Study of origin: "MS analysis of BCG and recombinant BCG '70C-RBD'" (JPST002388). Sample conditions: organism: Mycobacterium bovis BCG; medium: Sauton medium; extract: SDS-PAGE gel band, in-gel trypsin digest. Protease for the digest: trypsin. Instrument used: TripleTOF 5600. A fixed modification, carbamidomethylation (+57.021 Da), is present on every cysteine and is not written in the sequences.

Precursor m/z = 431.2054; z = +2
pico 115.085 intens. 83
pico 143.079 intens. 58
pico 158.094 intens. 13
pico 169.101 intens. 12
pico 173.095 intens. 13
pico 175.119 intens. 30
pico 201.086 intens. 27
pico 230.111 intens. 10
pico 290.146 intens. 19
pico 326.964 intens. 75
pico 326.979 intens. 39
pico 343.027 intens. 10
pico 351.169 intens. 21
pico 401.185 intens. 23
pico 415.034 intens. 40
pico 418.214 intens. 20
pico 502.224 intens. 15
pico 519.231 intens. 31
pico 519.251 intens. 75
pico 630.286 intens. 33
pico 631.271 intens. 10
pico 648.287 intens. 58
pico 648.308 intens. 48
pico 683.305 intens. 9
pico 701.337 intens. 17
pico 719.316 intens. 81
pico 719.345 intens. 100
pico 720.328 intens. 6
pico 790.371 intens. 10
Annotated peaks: a2 = 115.09, b2 = 143.08, y1-NH3 = 158.09, internal-AE-CO = 173.10, y1 = 175.12, internal-AE = 201.09, internal-TQ = 230.11, y2 = 290.15, y6-H2O^2 = 351.17, y3-NH3 = 401.19, y3 = 418.21, y4-NH3 = 502.22, y4 = 519.25, y5-H2O = 630.29, y5-NH3 = 631.27, y5 = 648.29, y6-H2O = 701.34, y6 = 719.35, y7 = 790.37
Call: AAAETQDR (prob. 0.99)
Mods: none
Molecular formula: C33H56N12O15
Precursor error: -3.0 ppm
Explained intensity: 65%
Backbone bonds with an ion: 7 of 7
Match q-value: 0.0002
Neutral mass: 860.396 Da
Residues whose order the peaks leave open: none